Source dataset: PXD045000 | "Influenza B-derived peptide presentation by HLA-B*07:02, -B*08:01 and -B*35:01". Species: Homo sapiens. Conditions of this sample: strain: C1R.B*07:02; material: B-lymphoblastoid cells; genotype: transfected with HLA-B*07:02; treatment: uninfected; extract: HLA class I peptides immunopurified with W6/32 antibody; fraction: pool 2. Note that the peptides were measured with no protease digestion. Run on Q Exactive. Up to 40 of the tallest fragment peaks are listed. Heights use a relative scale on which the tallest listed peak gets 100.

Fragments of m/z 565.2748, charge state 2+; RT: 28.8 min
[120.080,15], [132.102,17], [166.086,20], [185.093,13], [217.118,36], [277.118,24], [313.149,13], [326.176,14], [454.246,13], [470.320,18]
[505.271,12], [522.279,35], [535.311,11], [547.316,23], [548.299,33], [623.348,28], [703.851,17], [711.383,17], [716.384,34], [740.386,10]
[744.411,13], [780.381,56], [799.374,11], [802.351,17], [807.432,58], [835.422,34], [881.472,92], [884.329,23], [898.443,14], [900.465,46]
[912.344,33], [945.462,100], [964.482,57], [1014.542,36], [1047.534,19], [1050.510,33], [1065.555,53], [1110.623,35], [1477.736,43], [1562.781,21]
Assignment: SPHRM(ox)PLEF (prob. 0.98)
Mods: oxidation on M5
Chemical formula: C50H76N14O14S
Calculated monoisotopic mass: 1128.5386 Da
Mass error: -3.2 ppm
Bonds covered: 4 of 8
From protein: CMP-N-acetylneuraminate-poly-alpha-2,8-sialyltransferase (ST8SIA4, Q92187)
Position in protein: 329-337
Precursor neutral mass: 1128.535 Da
What each peak is:
166.086  y1
505.271  y4
945.462  y7
185.093  b2
313.149  b5++
835.422  b7
964.482  b8
277.118  y2-H2O
744.411  y6-CH4SO
881.472  y7-CH4SO
807.432  a7
120.080  imm. F